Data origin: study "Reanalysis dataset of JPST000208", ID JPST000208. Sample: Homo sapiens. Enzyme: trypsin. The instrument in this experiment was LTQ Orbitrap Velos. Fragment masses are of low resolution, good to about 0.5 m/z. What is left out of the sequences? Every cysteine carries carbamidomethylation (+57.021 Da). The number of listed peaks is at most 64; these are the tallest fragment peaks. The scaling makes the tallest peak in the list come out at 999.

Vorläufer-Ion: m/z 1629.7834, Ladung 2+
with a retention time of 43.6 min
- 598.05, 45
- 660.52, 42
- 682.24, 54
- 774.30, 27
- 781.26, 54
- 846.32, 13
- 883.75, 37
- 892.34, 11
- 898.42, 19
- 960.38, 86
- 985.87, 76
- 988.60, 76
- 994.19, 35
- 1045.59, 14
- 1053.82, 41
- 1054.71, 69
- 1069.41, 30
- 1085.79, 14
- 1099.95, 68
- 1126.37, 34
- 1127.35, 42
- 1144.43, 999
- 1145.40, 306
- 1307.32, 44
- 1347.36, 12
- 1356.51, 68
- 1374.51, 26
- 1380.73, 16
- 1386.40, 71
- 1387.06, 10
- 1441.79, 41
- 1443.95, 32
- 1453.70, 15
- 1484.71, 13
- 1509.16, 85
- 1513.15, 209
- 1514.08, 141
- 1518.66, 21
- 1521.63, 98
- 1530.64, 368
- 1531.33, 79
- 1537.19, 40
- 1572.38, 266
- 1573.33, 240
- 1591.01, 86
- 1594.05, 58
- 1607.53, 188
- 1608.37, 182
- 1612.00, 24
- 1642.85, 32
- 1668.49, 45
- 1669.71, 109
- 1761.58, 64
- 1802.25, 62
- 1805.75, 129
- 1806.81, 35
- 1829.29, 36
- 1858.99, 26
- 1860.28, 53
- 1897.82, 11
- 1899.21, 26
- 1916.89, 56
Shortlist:
- TPSSDVLVFDYTKHPSKPDPSGECNPDLR	0.90
Modified residues: only the fixed ones; Theoretical neutral mass: 3257.5299 Da; Intensity explained: 47%; Backbone bonds with an ion: 7 of 28; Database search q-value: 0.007; Measured neutral mass: 3257.552 Da; Residues whose order the peaks leave open: T1-P2, S3-K13, H14-S16, P18-D19, P20-S21, G22-E23, C24-R29
Peaks accounted for:
b7-H2O 682.24
y6 774.30
b8-H2O 781.26
y8 960.38
y10-H2O 1126.37
y10-NH3 1127.35
y10 1144.43
y10 isotope 1145.40
y12 1356.51
b13 1453.70
y13 1484.71
y27-H2O++ 1521.63
y27++ 1530.64
b15-H2O 1669.71
y16 1805.75
y16 isotope 1806.81
y17-NH3 1916.89